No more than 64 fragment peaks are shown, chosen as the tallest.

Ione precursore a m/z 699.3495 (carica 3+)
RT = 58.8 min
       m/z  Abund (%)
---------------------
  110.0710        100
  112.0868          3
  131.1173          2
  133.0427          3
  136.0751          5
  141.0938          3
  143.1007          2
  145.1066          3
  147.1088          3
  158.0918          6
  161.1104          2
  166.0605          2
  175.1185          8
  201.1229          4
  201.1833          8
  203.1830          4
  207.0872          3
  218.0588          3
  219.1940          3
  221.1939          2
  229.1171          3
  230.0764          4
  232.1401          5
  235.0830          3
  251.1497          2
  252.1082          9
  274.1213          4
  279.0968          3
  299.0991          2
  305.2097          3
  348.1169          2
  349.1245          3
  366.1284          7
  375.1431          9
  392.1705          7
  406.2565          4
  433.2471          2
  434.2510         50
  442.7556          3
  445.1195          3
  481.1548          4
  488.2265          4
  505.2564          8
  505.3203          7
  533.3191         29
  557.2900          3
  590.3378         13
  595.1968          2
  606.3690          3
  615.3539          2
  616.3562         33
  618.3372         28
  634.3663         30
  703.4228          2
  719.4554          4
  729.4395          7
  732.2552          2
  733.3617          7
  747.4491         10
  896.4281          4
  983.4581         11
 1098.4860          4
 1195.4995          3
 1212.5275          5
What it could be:
* (itraq8)-EVTIHNDSYDILC(cam)GR - 99%
Modifications: an iTRAQ 8-plex tag on the N-terminus and carbamidomethylation on C13 | Molecular formula: C82[13C]7H142N25[15N]O30S | Calculated monoisotopic mass: 2095.0311 Da | Explained intensity: 86% | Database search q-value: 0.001 | Protein match: Kinesin family member 20B (Kif20b, A0A8I6AFD4)
Annotated peaks:
H immonium: 110.0710
b1: 434.2510
b3-H2O: 616.3562
b3: 634.3663
b2: 533.3191
y5: 618.3372
y8: 983.4581
b4: 747.4491
y3-NH3: 375.1431
int HN: 252.1082
y4: 505.2564
y1: 175.1185
y6: 733.3617
b4-H2O: 729.4395
y3: 392.1705
int DSY: 366.1284
a2: 505.3203
y1-NH3: 158.0918
Y immonium: 136.0751
y10: 1212.5275
y2: 232.1401
y9: 1098.4860
int ND: 230.0764
a4: 719.4554
y7: 896.4281
int VT: 201.1229
a1: 406.2565
int LC(cam): 274.1213
int DSYD: 481.1548
y4-NH3: 488.2265
C(cam) immonium: 133.0427
a3: 606.3690
b7++: 557.2900
int YD: 279.0968
whole tag: 305.2097
b5++: 442.7556
int C(cam)G: 218.0588
R-NH3 immonium: 112.0868
y10-NH3: 1195.4995
int DI: 229.1171
int DSY-H2O: 348.1169
int IH: 251.1497

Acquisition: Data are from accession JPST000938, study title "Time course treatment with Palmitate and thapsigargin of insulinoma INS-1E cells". Source organism: Rattus rattus. The sample: material: INS-1E insulinoma cells; strain: INS-1E. The sample was digested using trypsin. Spectra were recorded on LTQ Orbitrap Velos using HCD fragmentation.